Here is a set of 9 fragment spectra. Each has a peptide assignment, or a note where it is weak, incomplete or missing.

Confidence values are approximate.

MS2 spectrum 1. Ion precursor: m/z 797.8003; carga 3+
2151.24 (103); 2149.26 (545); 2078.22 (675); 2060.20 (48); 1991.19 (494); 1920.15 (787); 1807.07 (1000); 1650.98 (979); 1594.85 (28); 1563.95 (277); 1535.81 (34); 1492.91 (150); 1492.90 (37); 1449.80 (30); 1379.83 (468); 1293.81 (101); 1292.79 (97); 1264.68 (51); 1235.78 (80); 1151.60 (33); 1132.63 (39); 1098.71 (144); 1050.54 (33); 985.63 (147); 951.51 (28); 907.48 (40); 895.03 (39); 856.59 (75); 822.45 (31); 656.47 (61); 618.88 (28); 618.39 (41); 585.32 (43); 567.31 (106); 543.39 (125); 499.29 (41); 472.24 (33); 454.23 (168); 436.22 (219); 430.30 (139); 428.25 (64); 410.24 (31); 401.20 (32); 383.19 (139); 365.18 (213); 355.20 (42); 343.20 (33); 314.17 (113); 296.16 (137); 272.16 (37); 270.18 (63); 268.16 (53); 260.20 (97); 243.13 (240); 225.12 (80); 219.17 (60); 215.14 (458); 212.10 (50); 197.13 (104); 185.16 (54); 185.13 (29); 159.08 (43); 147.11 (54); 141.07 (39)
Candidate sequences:
1. ELASALK(fo)SALSGHLETVILGLLK (prob. 90%)
Annotation:
141.07	int. AS-H2O
147.11	y_1
159.08	int. AS
185.13	int. LA
215.14	a_2
225.12	b_2-H2O
243.13	b_2
260.20	y_2
270.18	int. LK(fo)
272.16	int. LAS
296.16	b_3-H2O
314.17	b_3
343.20	int. LASA
383.19	b_4-H2O
401.20	b_4
428.25	int. SALK(fo)
430.30	y_4
454.23	b_5-H2O
472.24	b_5
543.39	y_5
567.31	b_6-H2O
585.32	b_6
618.39	y_11(2+)
656.47	y_6
856.59	y_8
895.03	y_17-H2O(2+)
985.63	y_9
1098.71	y_10
1235.78	y_11
1292.79	y_12
1379.83	y_13
1492.91	y_14
1535.81	b_15
1563.95	y_15
1650.98	y_16
1807.07	y_17
1920.15	y_18
1991.19	y_19
2060.20	y_20-H2O
2078.22	y_20
2149.26	y_21

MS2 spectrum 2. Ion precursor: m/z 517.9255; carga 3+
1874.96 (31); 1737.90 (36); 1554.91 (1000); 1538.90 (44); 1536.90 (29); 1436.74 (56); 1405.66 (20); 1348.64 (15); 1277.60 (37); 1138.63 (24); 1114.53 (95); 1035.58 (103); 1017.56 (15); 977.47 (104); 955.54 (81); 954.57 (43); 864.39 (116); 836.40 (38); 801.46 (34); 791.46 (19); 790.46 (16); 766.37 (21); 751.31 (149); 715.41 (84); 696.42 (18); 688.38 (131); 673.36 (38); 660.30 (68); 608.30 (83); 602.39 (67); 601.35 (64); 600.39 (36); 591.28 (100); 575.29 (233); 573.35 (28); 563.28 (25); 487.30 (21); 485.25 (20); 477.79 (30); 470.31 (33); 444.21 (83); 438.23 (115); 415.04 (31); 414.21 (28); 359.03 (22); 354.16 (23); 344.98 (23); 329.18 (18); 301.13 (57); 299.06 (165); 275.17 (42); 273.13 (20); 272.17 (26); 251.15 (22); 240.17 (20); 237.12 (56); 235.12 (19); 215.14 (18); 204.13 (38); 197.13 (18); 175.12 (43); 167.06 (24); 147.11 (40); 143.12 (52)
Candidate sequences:
1. DK(me)ADFC(cam)IIHYAGK (prob. 75%)
2. D(me)KADFC(cam)IIHYAGK (prob. 10%)
Annotation (top candidate):
147.11	y_1
204.13	y_2
275.17	y_3
329.18	b_3
414.21	int. IHY
438.23	y_4
444.21	b_4
485.25	int. IHYA
563.28	a_5
575.29	y_5
591.28	b_5
688.38	y_6
751.31	b_6
801.46	y_7
836.40	a_7
864.39	b_7
977.47	b_8
1114.53	b_9
1277.60	b_10
1348.64	b_11
1405.66	b_12
1436.74	y_12

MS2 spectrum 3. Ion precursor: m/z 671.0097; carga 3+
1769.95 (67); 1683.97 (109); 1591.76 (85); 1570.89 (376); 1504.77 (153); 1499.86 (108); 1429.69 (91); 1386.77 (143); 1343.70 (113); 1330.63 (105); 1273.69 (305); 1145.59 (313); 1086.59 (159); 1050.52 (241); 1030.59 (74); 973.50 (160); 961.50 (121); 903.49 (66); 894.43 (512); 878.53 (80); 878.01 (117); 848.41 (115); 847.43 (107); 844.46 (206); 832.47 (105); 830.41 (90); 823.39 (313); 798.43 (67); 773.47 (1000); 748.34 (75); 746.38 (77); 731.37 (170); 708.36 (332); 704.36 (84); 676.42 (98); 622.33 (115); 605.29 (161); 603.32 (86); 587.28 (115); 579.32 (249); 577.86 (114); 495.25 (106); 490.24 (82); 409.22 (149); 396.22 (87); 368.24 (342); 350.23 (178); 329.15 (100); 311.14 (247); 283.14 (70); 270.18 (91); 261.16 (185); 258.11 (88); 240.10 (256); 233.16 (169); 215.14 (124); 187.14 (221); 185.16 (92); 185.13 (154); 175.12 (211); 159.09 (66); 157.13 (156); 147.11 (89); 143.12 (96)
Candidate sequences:
1. TIAQDYGVLK(fo)ADEGISFR (prob. 90%)
Annotation:
175.12	y_1
187.14	a_2
215.14	b_2
396.22	b_4-H2O
409.22	y_3
579.32	y_5
708.36	y_6
823.39	y_7
830.41	b_8-H2O
848.41	b_8
894.43	y_8
961.50	b_9
1050.52	y_9
1145.59	y_10-H2O

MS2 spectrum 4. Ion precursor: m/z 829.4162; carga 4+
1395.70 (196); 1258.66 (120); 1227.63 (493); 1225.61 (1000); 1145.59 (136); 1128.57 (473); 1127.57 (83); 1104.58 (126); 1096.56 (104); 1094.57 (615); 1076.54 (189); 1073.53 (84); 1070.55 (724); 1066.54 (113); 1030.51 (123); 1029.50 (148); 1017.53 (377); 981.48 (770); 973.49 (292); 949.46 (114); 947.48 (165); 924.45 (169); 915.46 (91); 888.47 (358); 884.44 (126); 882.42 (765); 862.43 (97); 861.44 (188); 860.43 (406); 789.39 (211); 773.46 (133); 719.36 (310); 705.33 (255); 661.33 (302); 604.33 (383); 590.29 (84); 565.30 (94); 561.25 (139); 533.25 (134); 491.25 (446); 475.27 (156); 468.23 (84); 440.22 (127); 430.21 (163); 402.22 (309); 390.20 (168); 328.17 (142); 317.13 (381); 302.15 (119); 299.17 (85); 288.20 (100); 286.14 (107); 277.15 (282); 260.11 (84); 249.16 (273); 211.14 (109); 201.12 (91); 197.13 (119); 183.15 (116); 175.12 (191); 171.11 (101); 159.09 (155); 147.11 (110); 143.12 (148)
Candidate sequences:
1. M(ox)AQQAADKYLYVDKNFINNPLAQADWAAK selected as M+1 (prob. 85%)
Annotation:
147.11	y_1
159.09	imm. W
201.12	y_2-NH3
440.22	int. YLY
475.27	y_4
491.25	int. LYVD
590.29	y_5
661.33	y_6
789.39	y_7
860.43	y_8
861.44	y_22(3+)
949.46	y_17-H2O(2+)
973.49	y_9
1070.55	y_10
1227.63	b_21(2+)

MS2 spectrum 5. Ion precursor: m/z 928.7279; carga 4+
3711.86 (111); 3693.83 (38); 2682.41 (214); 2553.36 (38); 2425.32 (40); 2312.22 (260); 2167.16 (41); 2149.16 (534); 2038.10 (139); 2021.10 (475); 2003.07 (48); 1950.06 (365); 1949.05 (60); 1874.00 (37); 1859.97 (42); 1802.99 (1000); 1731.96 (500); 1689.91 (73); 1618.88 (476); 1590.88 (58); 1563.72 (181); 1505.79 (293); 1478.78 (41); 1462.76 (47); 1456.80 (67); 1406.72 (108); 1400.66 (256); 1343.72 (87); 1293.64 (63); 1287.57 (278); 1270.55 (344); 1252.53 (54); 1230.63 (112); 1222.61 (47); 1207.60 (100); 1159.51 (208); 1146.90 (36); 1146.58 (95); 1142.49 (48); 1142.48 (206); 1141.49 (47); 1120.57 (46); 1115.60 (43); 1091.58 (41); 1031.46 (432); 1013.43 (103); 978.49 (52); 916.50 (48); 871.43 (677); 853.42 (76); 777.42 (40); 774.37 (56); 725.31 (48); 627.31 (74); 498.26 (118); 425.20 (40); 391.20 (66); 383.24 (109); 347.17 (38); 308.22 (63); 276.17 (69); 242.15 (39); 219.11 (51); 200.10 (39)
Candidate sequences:
1. FKDLGEENFK(me)ALVLIAFAQYLQQC(cam)PFEDHVK (prob. 60%)
2. FKDLGE(me)ENFKALVLIAFAQYLQQC(cam)PFEDHVK (prob. 10%)
3. FKDLGEE(me)NFKALVLIAFAQYLQQC(cam)PFEDHVK (prob. 10%)
Annotation (top candidate):
200.10	int. AQ
219.11	int. AF
242.15	int. LQ
276.17	b_2
347.17	int. FAQ
383.24	y_3
391.20	b_3
498.26	y_4
627.31	y_5
774.37	y_6
853.42	y_7-H2O
871.43	y_7
1031.46	y_8
1141.49	y_9-H2O
1142.49	y_9-NH3
1159.51	y_9
1222.61	b_10
1270.55	y_10-NH3
1287.57	y_10
1293.64	b_11
1400.66	y_11
1406.72	b_12
1505.79	b_13
1563.72	y_12
1590.88	a_14
1618.88	b_14
1731.96	b_15
1802.99	b_16
1950.06	b_17
2021.10	b_18
2149.16	b_19
2312.22	b_20
2425.32	b_21
2553.36	b_22
3711.86	parent

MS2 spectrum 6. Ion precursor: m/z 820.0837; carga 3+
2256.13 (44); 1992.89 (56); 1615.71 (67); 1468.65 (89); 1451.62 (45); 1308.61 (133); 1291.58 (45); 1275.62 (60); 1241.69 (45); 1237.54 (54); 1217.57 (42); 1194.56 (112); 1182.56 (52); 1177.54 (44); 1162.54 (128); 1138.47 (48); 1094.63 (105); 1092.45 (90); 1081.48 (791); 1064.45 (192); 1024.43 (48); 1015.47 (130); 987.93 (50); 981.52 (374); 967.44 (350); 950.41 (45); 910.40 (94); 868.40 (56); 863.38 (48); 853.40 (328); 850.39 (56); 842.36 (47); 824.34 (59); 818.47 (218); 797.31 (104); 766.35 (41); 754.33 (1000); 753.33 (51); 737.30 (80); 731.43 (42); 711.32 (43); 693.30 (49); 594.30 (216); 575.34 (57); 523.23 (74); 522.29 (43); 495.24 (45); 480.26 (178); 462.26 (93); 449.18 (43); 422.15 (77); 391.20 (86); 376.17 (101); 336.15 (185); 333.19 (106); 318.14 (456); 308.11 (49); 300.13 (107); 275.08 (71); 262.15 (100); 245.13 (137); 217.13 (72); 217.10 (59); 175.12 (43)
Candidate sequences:
1. TTPPVLDSDGSFFLYSK(fo)LTVDK (prob. 40%)
Annotation:
462.26	y_4
575.34	y_5
731.43	y_6
818.47	y_7
981.52	y_8
1094.63	y_9
1217.57	b_12
1241.69	y_10
2256.13	y_20

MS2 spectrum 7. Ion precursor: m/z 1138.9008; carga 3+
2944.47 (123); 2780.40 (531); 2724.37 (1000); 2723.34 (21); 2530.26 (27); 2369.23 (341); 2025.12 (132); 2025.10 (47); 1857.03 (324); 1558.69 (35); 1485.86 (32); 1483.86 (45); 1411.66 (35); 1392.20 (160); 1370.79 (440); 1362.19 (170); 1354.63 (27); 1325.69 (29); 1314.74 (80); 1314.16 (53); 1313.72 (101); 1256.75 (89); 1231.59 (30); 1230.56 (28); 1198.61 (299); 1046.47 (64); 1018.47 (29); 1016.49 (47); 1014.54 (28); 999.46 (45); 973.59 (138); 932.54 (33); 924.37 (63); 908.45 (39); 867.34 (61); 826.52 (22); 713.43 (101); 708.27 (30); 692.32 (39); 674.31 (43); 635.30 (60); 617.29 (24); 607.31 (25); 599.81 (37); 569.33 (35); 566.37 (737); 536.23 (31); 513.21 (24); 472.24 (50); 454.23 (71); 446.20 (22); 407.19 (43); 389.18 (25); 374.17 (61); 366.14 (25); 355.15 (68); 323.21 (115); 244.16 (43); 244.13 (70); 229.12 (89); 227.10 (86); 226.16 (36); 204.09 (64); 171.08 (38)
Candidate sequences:
1. VESK(fo)YGPPC(cam)PSC(cam)PAPEFLGGPSVFLFPPKPK (prob. 80%)
2. VES(fo)KYGPPC(cam)PSC(cam)PAPEFLGGPSVFLFPPKPK (prob. 10%)
Annotation (top candidate):
226.16	y_2-H2O
227.10	int. PE
229.12	b_2
244.13	int. SK(fo)
244.16	y_2
323.21	int. PPK
374.17	int. PEF
389.18	int. SK(fo)Y-H2O
407.19	int. SK(fo)Y
454.23	b_4-H2O
472.24	b_4
513.21	int. PSC(cam)PA
536.23	int. ESK(fo)Y
566.37	y_5
607.31	a_5
617.29	b_5-H2O
635.30	b_5
674.31	b_6-H2O
692.32	b_6
713.43	y_6
826.52	y_7
973.59	y_8
1018.47	a_9
1046.47	b_9
1230.56	b_11
1256.75	y_11
1362.19	y_25(2+)
1370.79	y_13
1483.86	y_14
1558.69	b_14
1857.03	y_17
2025.12	y_19
2369.23	y_22
2723.34	y_25
2780.40	y_26

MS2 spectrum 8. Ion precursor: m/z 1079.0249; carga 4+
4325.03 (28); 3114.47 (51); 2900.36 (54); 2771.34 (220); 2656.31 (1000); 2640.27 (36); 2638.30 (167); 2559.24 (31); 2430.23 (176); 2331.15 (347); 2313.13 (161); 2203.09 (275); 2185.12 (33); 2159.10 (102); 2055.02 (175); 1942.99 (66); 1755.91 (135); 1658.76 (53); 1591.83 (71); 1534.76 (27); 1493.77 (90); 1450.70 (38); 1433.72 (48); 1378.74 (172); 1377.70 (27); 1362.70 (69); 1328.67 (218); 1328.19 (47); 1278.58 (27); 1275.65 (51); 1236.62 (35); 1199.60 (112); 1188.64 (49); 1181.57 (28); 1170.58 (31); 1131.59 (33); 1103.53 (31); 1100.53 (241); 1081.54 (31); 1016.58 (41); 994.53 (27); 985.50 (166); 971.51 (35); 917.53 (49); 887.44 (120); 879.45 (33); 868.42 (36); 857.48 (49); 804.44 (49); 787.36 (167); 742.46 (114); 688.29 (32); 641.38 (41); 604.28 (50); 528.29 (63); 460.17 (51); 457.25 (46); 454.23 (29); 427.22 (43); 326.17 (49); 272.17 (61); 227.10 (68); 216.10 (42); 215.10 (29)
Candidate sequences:
1. TPEVTC(cam)VVVDVSQEDPEVQFNWYVDGVEVHNAK(ac)TKPR (prob. 20%)
2. TPEVTC(cam)VVVDVSQEDPEVQFNWYVDGVEVHNAKTK(ac)PR (prob. 15%)
Annotation (top candidate):
272.17	y_2
326.17	int. PEV
427.22	b_4
454.23	int. PEVQ
460.17	int. SQED
688.29	b_6
742.46	y_6
787.36	b_7
868.42	b_8-H2O
985.50	b_9
1100.53	b_10
1199.60	b_11
1328.19	y_22(2+)
1591.83	y_14
1658.76	b_15
2055.02	y_17
2313.13	y_19-NH3
2638.30	y_22-NH3
3114.47	y_26

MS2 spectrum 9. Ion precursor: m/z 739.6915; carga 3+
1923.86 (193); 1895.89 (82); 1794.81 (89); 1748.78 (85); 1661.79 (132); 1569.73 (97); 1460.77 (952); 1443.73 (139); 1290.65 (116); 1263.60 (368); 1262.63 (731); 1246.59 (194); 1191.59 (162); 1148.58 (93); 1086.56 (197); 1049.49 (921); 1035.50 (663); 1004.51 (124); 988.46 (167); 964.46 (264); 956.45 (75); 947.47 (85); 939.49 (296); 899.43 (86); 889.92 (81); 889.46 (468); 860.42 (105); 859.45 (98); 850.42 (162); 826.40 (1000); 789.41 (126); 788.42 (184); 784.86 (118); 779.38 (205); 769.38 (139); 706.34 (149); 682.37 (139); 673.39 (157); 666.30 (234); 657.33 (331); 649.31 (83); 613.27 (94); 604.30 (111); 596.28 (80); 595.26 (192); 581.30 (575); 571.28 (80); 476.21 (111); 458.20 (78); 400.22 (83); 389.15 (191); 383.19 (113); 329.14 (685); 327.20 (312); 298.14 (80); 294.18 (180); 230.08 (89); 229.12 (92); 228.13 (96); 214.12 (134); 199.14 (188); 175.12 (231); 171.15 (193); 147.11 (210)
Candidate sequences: unidentified

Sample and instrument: The sample originates from Homo sapiens. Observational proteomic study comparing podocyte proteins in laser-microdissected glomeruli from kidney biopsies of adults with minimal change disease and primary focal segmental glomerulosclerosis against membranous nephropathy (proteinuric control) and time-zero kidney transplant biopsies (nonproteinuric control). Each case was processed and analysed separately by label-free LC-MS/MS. Conditions of this sample: material: kidney glomeruli (laser-microdissected, FFPE biopsy); clinical group: membranous nephropathy. The protease used was trypsin. The experiment used Q Exactive as its mass spectrometer.